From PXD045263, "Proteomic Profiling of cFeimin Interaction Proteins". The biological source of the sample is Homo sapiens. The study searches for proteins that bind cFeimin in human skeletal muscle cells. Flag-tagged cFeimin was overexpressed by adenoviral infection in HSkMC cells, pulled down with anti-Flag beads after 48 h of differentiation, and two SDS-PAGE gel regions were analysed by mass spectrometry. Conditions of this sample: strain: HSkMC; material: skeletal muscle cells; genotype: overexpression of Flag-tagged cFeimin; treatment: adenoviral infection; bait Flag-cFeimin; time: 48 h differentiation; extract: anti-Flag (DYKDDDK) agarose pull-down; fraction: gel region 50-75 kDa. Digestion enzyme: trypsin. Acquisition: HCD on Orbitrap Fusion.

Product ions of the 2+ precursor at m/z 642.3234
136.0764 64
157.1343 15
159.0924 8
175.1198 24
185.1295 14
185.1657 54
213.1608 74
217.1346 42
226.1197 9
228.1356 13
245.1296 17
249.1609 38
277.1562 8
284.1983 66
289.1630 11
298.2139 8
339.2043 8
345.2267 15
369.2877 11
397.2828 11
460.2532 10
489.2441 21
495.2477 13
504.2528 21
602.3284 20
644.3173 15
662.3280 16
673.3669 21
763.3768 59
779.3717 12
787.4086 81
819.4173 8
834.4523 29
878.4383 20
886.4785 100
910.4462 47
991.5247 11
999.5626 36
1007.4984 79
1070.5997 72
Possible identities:
#1 LYPFTW[Oxidation]DAVR (prob. 90%)
Modifications: oxidation on W6; Formula: C62H86N14O16; Monoisotopic mass: 1282.6346 Da; Error: -1.8 ppm; Intensity explained: 35%; Backbone bonds with an ion: 7 of 9; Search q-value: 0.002; Species: Escherichia coli; Observed mass: 1282.632 Da; Order not fixed by the main ion series: L1-Y2, A8-V9
Annotated peaks:
136.0764 → imm. Y
159.0924 → imm. W
175.1198 → y1
249.1609 → a2
277.1562 → b2
345.2267 → y3
460.2532 → y4
495.2477 → y8-H2O²⁺
504.2528 → y8²⁺
644.3173 → y5-H2O
662.3280 → y5
763.3768 → y6
910.4462 → y7
1007.4984 → y8